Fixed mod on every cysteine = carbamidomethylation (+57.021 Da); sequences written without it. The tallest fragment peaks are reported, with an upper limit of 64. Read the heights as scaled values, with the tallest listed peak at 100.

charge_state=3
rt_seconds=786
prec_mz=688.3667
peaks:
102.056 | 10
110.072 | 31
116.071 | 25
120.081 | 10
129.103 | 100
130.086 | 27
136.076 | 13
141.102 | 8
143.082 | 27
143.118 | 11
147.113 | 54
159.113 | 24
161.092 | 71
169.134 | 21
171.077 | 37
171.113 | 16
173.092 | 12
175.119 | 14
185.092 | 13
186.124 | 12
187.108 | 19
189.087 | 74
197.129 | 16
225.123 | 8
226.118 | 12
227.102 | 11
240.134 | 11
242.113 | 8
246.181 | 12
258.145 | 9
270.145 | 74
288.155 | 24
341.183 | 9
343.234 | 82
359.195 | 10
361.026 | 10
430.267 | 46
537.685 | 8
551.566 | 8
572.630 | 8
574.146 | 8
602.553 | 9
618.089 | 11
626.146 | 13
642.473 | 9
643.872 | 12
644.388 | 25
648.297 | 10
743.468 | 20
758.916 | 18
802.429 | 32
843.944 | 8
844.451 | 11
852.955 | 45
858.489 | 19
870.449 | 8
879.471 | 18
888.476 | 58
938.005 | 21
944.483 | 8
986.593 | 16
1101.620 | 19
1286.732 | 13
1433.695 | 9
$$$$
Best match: TSVATSTEGKDKDVTLSPVK, 99%
Elemental formula: C87H151N23O34
Calculated mass: 2062.0794 Da
Mass error: -0.5 ppm
Bond coverage: 15 of 19
Order not shown by the fragments: T1-S2, T7-E8, G9-K10, T15-L16
Peak identities:
y1 +K 147.11
y2 +V 246.18
y3 +P 343.23
y4 +S 430.27
y6 +TL 644.39
y7 +V 743.47
y8 +D 858.49
y9 +K 986.59
y10 +D 1101.62
y12 +GK 1286.73
y12(2+) 643.87
y14(2+) +TE 758.92
y15(2+) +S 802.43
y16(2+) +T 852.96
y17(2+) +A 888.48
y18(2+) +V 938.01
b2 +TS 189.09
b3 +V 288.16
b4 +A 359.20
y1-H2O 129.10
y1-NH3 130.09
y16-H2O(2+) 843.94
y16-NH3(2+) 844.45
y17-H2O(2+) 879.47
b2-H2O 171.08
b3-H2O 270.15
b4-H2O 341.18
b10-H2O 944.48
a2 161.09
internal-VA-CO 143.12
internal-SV-CO 159.11
internal-PV-CO 169.13
internal-VA 171.11
internal-AT 173.09
internal-SP 185.09
internal-GK 186.12
internal-SV 187.11
internal-PV 197.13
internal-SVA-H2O 240.13
internal-SVA 258.15
Imm-E 102.06

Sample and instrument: Origin (species): Homo sapiens. The protease here was trypsin. Ion dissociation was performed by HCD.